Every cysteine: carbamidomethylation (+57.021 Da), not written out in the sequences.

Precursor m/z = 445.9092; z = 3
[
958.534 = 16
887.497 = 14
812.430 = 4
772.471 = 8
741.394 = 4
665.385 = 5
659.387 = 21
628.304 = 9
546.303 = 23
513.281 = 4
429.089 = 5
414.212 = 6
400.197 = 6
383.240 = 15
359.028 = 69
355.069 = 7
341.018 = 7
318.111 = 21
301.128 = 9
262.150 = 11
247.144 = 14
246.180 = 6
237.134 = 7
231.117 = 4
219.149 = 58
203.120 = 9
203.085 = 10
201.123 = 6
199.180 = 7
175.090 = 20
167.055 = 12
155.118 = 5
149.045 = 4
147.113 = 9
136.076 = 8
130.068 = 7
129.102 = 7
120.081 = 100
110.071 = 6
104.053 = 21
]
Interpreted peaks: y1 at 147.113, y2 at 246.180, y3 at 383.240, y4 at 546.303, y5 at 659.387, y6 at 772.471, y7 at 887.497, y8 at 958.534, b2 at 247.144, y1-H2O at 129.102, a2 at 219.149, int MA-CO at 175.090, int MA at 203.085, int VM-CO at 203.120, int VM at 231.117, int HV at 237.134, int YH at 301.128, int MAD at 318.111, int YHV at 400.197, int LYH at 414.212, int LYHV at 513.281, immonium M at 104.053, immonium H at 110.071, immonium F at 120.081, immonium Y at 136.076
Call: FVMADILYHVK
Assignment confidence: near certain, 99%
Mods: none | Formula: C64H98N14O15S | Calculated monoisotopic mass: 1334.7057 Da | Mass error: +0.1 ppm | Intensity explained: 72% | Backbone bonds with an ion: 9 of 10 | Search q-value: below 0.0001 | Observed mass: 1334.706 Da

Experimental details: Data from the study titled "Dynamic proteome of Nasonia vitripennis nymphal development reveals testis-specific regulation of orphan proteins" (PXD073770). The sample was prepared from Nasonia vitripennis. Protease used: trypsin. Instrument of acquisition: Q Exactive HF.